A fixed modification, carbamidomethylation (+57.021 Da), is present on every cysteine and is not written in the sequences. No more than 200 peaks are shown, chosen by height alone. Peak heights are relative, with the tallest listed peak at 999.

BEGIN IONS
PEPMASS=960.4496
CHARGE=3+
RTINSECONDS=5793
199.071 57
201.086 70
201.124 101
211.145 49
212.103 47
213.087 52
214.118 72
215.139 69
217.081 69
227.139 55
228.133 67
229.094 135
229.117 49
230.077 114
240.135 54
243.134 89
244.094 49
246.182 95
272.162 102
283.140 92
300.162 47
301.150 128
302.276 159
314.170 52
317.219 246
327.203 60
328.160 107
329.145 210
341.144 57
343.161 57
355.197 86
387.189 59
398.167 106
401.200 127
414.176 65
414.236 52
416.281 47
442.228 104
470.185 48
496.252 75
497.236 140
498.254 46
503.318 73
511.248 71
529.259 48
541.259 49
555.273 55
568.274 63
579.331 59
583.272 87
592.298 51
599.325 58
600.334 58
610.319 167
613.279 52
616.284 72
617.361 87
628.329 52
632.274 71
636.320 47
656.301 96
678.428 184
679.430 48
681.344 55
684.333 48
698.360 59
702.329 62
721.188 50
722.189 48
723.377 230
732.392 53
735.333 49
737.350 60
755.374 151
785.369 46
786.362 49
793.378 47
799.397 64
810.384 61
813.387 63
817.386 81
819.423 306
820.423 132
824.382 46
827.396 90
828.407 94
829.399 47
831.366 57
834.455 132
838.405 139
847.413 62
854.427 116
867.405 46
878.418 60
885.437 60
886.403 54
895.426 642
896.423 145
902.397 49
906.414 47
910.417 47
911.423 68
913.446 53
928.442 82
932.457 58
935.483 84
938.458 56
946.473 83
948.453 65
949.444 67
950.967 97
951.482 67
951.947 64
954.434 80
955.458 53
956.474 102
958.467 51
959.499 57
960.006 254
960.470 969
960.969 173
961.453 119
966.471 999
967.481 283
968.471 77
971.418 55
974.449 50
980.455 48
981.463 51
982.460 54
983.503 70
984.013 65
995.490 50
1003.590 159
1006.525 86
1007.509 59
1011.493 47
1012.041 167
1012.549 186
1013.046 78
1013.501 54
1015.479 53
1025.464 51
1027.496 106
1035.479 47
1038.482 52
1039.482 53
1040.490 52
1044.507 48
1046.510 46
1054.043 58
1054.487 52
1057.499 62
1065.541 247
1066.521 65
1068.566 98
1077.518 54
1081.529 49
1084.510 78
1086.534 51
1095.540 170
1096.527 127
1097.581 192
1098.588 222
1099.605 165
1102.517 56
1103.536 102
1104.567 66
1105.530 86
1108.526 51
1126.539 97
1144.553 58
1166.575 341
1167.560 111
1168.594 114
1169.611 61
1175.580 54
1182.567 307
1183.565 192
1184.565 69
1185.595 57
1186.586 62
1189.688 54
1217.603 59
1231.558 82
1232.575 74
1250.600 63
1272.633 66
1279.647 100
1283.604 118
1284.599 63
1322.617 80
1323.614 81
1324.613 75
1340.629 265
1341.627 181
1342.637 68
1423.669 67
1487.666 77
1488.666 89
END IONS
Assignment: N(+0.98)GGVLSVAEGATSTFM(+15.99)GTSEFSDNSVAVK
Reliability: probable, 95%
Modifications: deamidation on N1 and oxidation on M16
Error: +3.2 ppm
Explained intensity: 32%
Backbone bonds with an ion: 23 of 28
Neutral mass: 2878.327 Da
Stretches of unproven order: N1-G3, A8-E9, T14-F15, V28-K29
Ions assigned: internal GGV = 214.118; b(3) = 230.077; y(2) = 246.182; a(4) = 301.150; y(3) = 317.219; internal GGVL = 327.203; b(4) = 329.145; internal SVAE = 387.189; a(5) = 414.236; y(4) = 416.281; b(5) = 442.228; y(5) = 503.318; b(6)-H2O = 511.248; b(6) = 529.259; y(11)-NH3++ = 583.272; y(6)-NH3 = 600.334; b(7)-H2O = 610.319; y(6) = 617.361; b(7) = 628.329; b(8)-H2O = 681.344; y(7) = 732.392; y(14)-H2O++ = 735.333; b(9)-H2O = 810.384; y(8) = 819.423; y(8) 13C = 820.423; b(9) = 828.407; b(10)-H2O = 867.405; b(10) = 885.437; b(11)-H2O = 938.458; y(9)-NH3 = 949.444; p-H2O+++ = 954.434; b(11) = 956.474; y(9) = 966.471; y(9) 13C = 967.481; b(12) = 1057.499; y(10)-H2O = 1077.518; y(10) = 1095.540; b(13)-H2O = 1126.539; b(13) = 1144.553; y(11) = 1182.567; y(11) 13C = 1183.565; y(11) 13C2 = 1184.565; y(12) = 1283.604; y(12) 13C = 1284.599; y(13)-H2O = 1322.617; y(13)-NH3 = 1323.614; y(13)-NH3 13C = 1324.613; y(13) = 1340.629; y(13) 13C = 1341.627; y(13) 13C2 = 1342.637; y(14)-CH4SO = 1423.669; y(14) = 1487.666; y(14) 13C = 1488.666

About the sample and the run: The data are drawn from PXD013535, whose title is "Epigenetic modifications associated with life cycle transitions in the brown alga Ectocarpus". Sample from Ectocarpus siliculosus. Sample conditions: strain: Ec32; material: histones from isolated nuclei; extract: acid-extracted histones, SDS-PAGE gel band, protease digest. Peptides were produced with trypsin as the protease. Mass spectrometer Q Exactive HF-X, fragmentation HCD.